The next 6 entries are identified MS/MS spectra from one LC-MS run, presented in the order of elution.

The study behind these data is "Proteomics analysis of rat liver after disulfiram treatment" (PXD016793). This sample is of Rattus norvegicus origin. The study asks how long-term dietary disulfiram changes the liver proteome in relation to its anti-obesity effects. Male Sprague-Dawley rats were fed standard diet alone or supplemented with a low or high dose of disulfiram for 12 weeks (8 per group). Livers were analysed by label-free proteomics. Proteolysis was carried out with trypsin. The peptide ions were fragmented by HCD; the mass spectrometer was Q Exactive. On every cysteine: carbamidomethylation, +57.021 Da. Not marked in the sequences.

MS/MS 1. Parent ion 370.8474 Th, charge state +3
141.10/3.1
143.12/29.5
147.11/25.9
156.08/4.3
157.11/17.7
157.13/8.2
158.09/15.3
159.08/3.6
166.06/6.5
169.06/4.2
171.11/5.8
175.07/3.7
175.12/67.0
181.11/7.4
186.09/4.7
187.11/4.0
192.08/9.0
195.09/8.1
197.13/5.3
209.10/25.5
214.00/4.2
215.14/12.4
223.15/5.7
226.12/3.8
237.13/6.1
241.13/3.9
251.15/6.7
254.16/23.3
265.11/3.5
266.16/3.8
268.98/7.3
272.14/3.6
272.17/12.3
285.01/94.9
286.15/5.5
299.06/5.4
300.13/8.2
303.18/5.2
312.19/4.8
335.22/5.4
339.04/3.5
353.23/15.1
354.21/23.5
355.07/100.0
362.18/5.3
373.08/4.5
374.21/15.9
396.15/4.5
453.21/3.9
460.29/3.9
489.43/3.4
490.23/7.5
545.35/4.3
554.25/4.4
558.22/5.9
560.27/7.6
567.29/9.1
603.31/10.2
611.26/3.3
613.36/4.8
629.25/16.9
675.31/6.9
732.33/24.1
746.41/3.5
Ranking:
#1 AVAHGDGEAQR [secure]
Calculated monoisotopic mass: 1109.5214 Da
Matched intensity: 26%
From protein: Fatty acid synthase (Fasn, P12785)
Precursor neutral mass: 1109.520 Da
Identified fragments:
141.10/3.1 <?>
143.12/29.5 <a(2)>
147.11/25.9 <?>
156.08/4.3 <?>
157.11/17.7 <y(1)-H2O>
157.13/8.2 <?>
158.09/15.3 <y(1)-NH3>
159.08/3.6 <?>
166.06/6.5 <?>
169.06/4.2 <?>
171.11/5.8 <b(2)>
175.07/3.7 <?>
175.12/67.0 <y(1)>
181.11/7.4 <?>
186.09/4.7 <?>
187.11/4.0 <?>
192.08/9.0 <?>
195.09/8.1 <?>
197.13/5.3 <?>
209.10/25.5 <?>
214.00/4.2 <?>
215.14/12.4 <?>
223.15/5.7 <?>
226.12/3.8 <?>
237.13/6.1 <?>
241.13/3.9 <?>
251.15/6.7 <?>
254.16/23.3 <?>
265.11/3.5 <?>
266.16/3.8 <?>
268.98/7.3 <?>
272.14/3.6 <?>
272.17/12.3 <?>
285.01/94.9 <?>
286.15/5.5 <y(2)-NH3>
299.06/5.4 <?>
300.13/8.2 <?>
303.18/5.2 <y(2)>
312.19/4.8 <?>
335.22/5.4 <?>
339.04/3.5 <?>
353.23/15.1 <?>
354.21/23.5 <?>
355.07/100.0 <?>
362.18/5.3 <?>
373.08/4.5 <?>
374.21/15.9 <y(3)>
396.15/4.5 <?>
453.21/3.9 <?>
460.29/3.9 <?>
489.43/3.4 <?>
490.23/7.5 <?>
545.35/4.3 <?>
554.25/4.4 <?>
558.22/5.9 <?>
560.27/7.6 <y(5)>
567.29/9.1 <?>
603.31/10.2 <?>
611.26/3.3 <?>
613.36/4.8 <?>
629.25/16.9 <?>
675.31/6.9 <y(6)>
732.33/24.1 <y(7)>
746.41/3.5 <?>

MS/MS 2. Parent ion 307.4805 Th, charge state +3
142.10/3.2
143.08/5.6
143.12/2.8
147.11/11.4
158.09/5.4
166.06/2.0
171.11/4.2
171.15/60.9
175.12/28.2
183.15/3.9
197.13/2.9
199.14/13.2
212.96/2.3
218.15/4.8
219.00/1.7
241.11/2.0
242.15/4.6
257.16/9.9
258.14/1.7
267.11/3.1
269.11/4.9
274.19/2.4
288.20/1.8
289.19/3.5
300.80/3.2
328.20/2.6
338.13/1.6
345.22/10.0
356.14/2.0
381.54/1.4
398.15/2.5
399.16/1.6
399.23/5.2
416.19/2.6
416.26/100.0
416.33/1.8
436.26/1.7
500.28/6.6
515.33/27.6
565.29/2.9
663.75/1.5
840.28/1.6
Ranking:
#1 SMHEFAAK [probable]
Calculated monoisotopic mass: 919.4222 Da
Matched intensity: 8%
From protein: Phospholipid hydroperoxide glutathione peroxidase (Gpx4, P36970)
Precursor neutral mass: 919.420 Da
Identified fragments:
142.10/3.2 <?>
143.08/5.6 <?>
143.12/2.8 <?>
147.11/11.4 <y(1)>
158.09/5.4 <?>
166.06/2.0 <?>
171.11/4.2 <?>
171.15/60.9 <?>
175.12/28.2 <?>
183.15/3.9 <?>
197.13/2.9 <?>
199.14/13.2 <?>
212.96/2.3 <?>
218.15/4.8 <y(2)>
219.00/1.7 <?>
241.11/2.0 <?>
242.15/4.6 <?>
257.16/9.9 <?>
258.14/1.7 <?>
267.11/3.1 <?>
269.11/4.9 <?>
274.19/2.4 <?>
288.20/1.8 <?>
289.19/3.5 <y(3)>
300.80/3.2 <?>
328.20/2.6 <?>
338.13/1.6 <b(3)-H2O>
345.22/10.0 <?>
356.14/2.0 <b(3)>
381.54/1.4 <?>
398.15/2.5 <?>
399.16/1.6 <?>
399.23/5.2 <?>
416.19/2.6 <?>
416.26/100.0 <?>
416.33/1.8 <?>
436.26/1.7 <y(4)>
500.28/6.6 <?>
515.33/27.6 <?>
565.29/2.9 <y(5)>
663.75/1.5 <?>
840.28/1.6 <?>

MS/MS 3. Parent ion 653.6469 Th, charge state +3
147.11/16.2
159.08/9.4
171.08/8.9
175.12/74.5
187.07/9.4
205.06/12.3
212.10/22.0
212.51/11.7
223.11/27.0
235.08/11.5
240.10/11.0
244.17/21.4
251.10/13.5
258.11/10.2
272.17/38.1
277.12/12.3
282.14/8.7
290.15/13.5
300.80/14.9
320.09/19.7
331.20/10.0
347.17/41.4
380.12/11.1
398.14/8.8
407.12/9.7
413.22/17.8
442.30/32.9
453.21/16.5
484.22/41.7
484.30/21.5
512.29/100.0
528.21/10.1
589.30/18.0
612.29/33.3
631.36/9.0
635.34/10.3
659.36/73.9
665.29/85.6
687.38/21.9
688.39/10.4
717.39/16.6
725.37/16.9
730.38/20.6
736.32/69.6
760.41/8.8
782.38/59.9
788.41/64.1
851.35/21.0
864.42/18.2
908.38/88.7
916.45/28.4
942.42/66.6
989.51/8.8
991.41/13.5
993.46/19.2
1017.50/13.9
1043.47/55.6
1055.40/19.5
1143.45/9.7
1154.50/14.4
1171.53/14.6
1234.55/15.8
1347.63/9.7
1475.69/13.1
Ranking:
#1 RAANVFEQTCGLQHGDR [secure]
Calculated monoisotopic mass: 1957.9177 Da
Matched intensity: 52%
Precursor neutral mass: 1957.919 Da
Identified fragments:
147.11/16.2 <?>
159.08/9.4 <?>
171.08/8.9 <?>
175.12/74.5 <y(1)>
187.07/9.4 <?>
205.06/12.3 <?>
212.10/22.0 <?>
212.51/11.7 <?>
223.11/27.0 <?>
235.08/11.5 <?>
240.10/11.0 <EQ-H2O internal>
244.17/21.4 <?>
251.10/13.5 <?>
258.11/10.2 <EQ internal>
272.17/38.1 <?>
277.12/12.3 <FE internal>
282.14/8.7 <?>
290.15/13.5 <y(2)>
300.80/14.9 <?>
320.09/19.7 <?>
331.20/10.0 <?>
347.17/41.4 <y(3)>
380.12/11.1 <?>
398.14/8.8 <?>
407.12/9.7 <?>
413.22/17.8 <b(4)>
442.30/32.9 <?>
453.21/16.5 <?>
484.22/41.7 <y(4)>
484.30/21.5 <a(5)>
512.29/100.0 <b(5)>
528.21/10.1 <?>
589.30/18.0 <?>
612.29/33.3 <y(5)>
631.36/9.0 <a(6)>
635.34/10.3 <?>
659.36/73.9 <b(6)>
665.29/85.6 <?>
687.38/21.9 <?>
688.39/10.4 <?>
717.39/16.6 <?>
725.37/16.9 <y(6)>
730.38/20.6 <?>
736.32/69.6 <?>
760.41/8.8 <a(7)>
782.38/59.9 <y(7)>
788.41/64.1 <b(7)>
851.35/21.0 <?>
864.42/18.2 <?>
908.38/88.7 <?>
916.45/28.4 <b(8)>
942.42/66.6 <y(8)>
989.51/8.8 <a(9)>
991.41/13.5 <?>
993.46/19.2 <?>
1017.50/13.9 <b(9)>
1043.47/55.6 <y(9)>
1055.40/19.5 <?>
1143.45/9.7 <?>
1154.50/14.4 <y(10)-NH3>
1171.53/14.6 <y(10)>
1234.55/15.8 <b(11)>
1347.63/9.7 <b(12)>
1475.69/13.1 <b(13)>
Looks chimeric with: YSM[Oxidation]GDAPDYDR (2+, m/z 653.26): 251.10 b(2) | 398.14 b(3) | 453.21 y(3) | 665.29 y(5) | 736.32 y(6) | 851.35 y(7) | 908.38 y(8) | 1055.40 y(9)

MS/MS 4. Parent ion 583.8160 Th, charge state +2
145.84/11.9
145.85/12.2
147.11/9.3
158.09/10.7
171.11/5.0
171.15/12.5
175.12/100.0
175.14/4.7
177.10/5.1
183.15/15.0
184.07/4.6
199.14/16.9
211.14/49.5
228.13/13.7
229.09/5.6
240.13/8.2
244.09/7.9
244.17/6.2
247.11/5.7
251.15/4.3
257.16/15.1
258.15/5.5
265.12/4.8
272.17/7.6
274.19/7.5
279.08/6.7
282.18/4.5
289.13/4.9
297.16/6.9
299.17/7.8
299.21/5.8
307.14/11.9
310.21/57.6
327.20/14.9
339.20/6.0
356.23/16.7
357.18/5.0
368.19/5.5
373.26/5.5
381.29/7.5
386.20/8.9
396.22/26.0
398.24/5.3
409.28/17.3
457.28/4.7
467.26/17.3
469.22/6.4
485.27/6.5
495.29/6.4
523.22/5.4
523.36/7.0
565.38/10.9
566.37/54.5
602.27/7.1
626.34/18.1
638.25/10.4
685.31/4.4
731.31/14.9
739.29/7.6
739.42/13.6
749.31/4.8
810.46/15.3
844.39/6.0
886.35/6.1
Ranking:
#1 ADGLALGGSHLR [probable]
Calculated monoisotopic mass: 1165.6204 Da
Matched intensity: 24%
Precursor neutral mass: 1165.617 Da
Identified fragments:
145.84/11.9 <?>
145.85/12.2 <?>
147.11/9.3 <?>
158.09/10.7 <y(1)-NH3>
171.11/5.0 <?>
171.15/12.5 <?>
175.12/100.0 <y(1)>
175.14/4.7 <?>
177.10/5.1 <?>
183.15/15.0 <?>
184.07/4.6 <?>
199.14/16.9 <?>
211.14/49.5 <?>
228.13/13.7 <LGG internal>
229.09/5.6 <?>
240.13/8.2 <?>
244.09/7.9 <b(3)>
244.17/6.2 <?>
247.11/5.7 <?>
251.15/4.3 <?>
257.16/15.1 <?>
258.15/5.5 <?>
265.12/4.8 <?>
272.17/7.6 <?>
274.19/7.5 <?>
279.08/6.7 <?>
282.18/4.5 <?>
289.13/4.9 <?>
297.16/6.9 <?>
299.17/7.8 <ALGG internal>
299.21/5.8 <?>
307.14/11.9 <?>
310.21/57.6 <?>
327.20/14.9 <?>
339.20/6.0 <?>
356.23/16.7 <?>
357.18/5.0 <b(4)>
368.19/5.5 <?>
373.26/5.5 <?>
381.29/7.5 <?>
386.20/8.9 <?>
396.22/26.0 <?>
398.24/5.3 <?>
409.28/17.3 <?>
457.28/4.7 <?>
467.26/17.3 <?>
469.22/6.4 <?>
485.27/6.5 <?>
495.29/6.4 <?>
523.22/5.4 <?>
523.36/7.0 <?>
565.38/10.9 <?>
566.37/54.5 <?>
602.27/7.1 <?>
626.34/18.1 <y(6)>
638.25/10.4 <?>
685.31/4.4 <?>
731.31/14.9 <?>
739.29/7.6 <?>
739.42/13.6 <y(7)>
749.31/4.8 <?>
810.46/15.3 <y(8)>
844.39/6.0 <?>
886.35/6.1 <?>

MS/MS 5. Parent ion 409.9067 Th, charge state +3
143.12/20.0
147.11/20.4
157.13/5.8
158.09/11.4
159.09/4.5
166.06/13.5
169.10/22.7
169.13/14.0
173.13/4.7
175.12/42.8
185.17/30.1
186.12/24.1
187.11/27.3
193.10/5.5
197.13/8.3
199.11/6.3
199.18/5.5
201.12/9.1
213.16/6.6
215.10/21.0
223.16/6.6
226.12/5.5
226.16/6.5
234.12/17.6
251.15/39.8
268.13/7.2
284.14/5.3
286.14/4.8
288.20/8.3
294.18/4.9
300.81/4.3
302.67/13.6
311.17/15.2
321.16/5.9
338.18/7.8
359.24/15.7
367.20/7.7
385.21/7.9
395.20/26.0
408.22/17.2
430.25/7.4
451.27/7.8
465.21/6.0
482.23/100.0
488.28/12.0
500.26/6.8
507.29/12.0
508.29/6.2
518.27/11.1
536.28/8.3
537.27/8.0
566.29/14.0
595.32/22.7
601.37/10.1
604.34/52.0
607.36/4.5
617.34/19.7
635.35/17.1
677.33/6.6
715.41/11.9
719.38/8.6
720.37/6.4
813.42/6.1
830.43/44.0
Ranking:
#1 IVGKDNLEALR [secure]
Calculated monoisotopic mass: 1226.6983 Da
Matched intensity: 21%
From protein: Microsomal triglyceride transfer protein large subunit (Mttp, D4A1W8)
Precursor neutral mass: 1226.698 Da
Identified fragments:
143.12/20.0 <?>
147.11/20.4 <?>
157.13/5.8 <?>
158.09/11.4 <y(1)-NH3>
159.09/4.5 <?>
166.06/13.5 <?>
169.10/22.7 <?>
169.13/14.0 <?>
173.13/4.7 <?>
175.12/42.8 <y(1)>
185.17/30.1 <a(2)>
186.12/24.1 <?>
187.11/27.3 <?>
193.10/5.5 <?>
197.13/8.3 <?>
199.11/6.3 <?>
199.18/5.5 <?>
201.12/9.1 <?>
213.16/6.6 <b(2)>
215.10/21.0 <?>
223.16/6.6 <?>
226.12/5.5 <?>
226.16/6.5 <?>
234.12/17.6 <?>
251.15/39.8 <?>
268.13/7.2 <?>
284.14/5.3 <?>
286.14/4.8 <?>
288.20/8.3 <y(2)>
294.18/4.9 <?>
300.81/4.3 <?>
302.67/13.6 <?>
311.17/15.2 <?>
321.16/5.9 <?>
338.18/7.8 <?>
359.24/15.7 <y(3)>
367.20/7.7 <?>
385.21/7.9 <?>
395.20/26.0 <?>
408.22/17.2 <?>
430.25/7.4 <?>
451.27/7.8 <?>
465.21/6.0 <?>
482.23/100.0 <?>
488.28/12.0 <y(4)>
500.26/6.8 <?>
507.29/12.0 <?>
508.29/6.2 <?>
518.27/11.1 <?>
536.28/8.3 <?>
537.27/8.0 <?>
566.29/14.0 <?>
595.32/22.7 <?>
601.37/10.1 <y(5)>
604.34/52.0 <?>
607.36/4.5 <?>
617.34/19.7 <?>
635.35/17.1 <?>
677.33/6.6 <?>
715.41/11.9 <y(6)>
719.38/8.6 <?>
720.37/6.4 <?>
813.42/6.1 <y(7)-NH3>
830.43/44.0 <y(7)>

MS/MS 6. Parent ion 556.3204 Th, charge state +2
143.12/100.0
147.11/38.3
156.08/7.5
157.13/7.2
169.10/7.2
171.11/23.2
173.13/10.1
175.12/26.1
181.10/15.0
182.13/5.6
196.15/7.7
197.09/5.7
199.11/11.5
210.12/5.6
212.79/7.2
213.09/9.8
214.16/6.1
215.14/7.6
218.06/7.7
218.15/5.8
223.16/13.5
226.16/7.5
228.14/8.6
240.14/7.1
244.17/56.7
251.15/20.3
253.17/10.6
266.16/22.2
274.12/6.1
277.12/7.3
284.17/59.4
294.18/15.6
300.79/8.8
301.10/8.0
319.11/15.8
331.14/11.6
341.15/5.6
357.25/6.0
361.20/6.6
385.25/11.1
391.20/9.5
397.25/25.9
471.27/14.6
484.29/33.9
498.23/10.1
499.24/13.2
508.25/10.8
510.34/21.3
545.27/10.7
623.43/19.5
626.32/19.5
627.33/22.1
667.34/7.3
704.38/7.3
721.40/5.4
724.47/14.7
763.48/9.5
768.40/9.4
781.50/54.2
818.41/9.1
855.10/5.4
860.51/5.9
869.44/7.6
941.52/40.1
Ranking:
#1 GLCGTILIHK [secure]
Calculated monoisotopic mass: 1110.6220 Da
Matched intensity: 53%
From protein: Triokinase/FMN cyclase (Tkfc, Q4KLZ6)
Precursor neutral mass: 1110.626 Da
Identified fragments:
143.12/100.0 <a(2)>
147.11/38.3 <y(1)>
156.08/7.5 <?>
157.13/7.2 <?>
169.10/7.2 <?>
171.11/23.2 <b(2)>
173.13/10.1 <?>
175.12/26.1 <?>
181.10/15.0 <?>
182.13/5.6 <?>
196.15/7.7 <?>
197.09/5.7 <?>
199.11/11.5 <?>
210.12/5.6 <?>
212.79/7.2 <?>
213.09/9.8 <?>
214.16/6.1 <?>
215.14/7.6 <TI internal>
218.06/7.7 <CG internal>
218.15/5.8 <?>
223.16/13.5 <IH-CO internal>
226.16/7.5 <?>
228.14/8.6 <?>
240.14/7.1 <?>
244.17/56.7 <?>
251.15/20.3 <IH internal>
253.17/10.6 <?>
266.16/22.2 <y(2)-H2O>
274.12/6.1 <LC internal>
277.12/7.3 <?>
284.17/59.4 <y(2)>
294.18/15.6 <?>
300.79/8.8 <?>
301.10/8.0 <CGT-H2O internal>
319.11/15.8 <CGT internal>
331.14/11.6 <b(3)>
341.15/5.6 <?>
357.25/6.0 <?>
361.20/6.6 <?>
385.25/11.1 <?>
391.20/9.5 <?>
397.25/25.9 <y(3)>
471.27/14.6 <y(8)²⁺>
484.29/33.9 <?>
498.23/10.1 <?>
499.24/13.2 <?>
508.25/10.8 <?>
510.34/21.3 <y(4)>
545.27/10.7 <?>
623.43/19.5 <y(5)>
626.32/19.5 <?>
627.33/22.1 <?>
667.34/7.3 <?>
704.38/7.3 <?>
721.40/5.4 <?>
724.47/14.7 <y(6)>
763.48/9.5 <y(7)-H2O>
768.40/9.4 <?>
781.50/54.2 <y(7)>
818.41/9.1 <?>
855.10/5.4 <?>
860.51/5.9 <?>
869.44/7.6 <?>
941.52/40.1 <y(8)>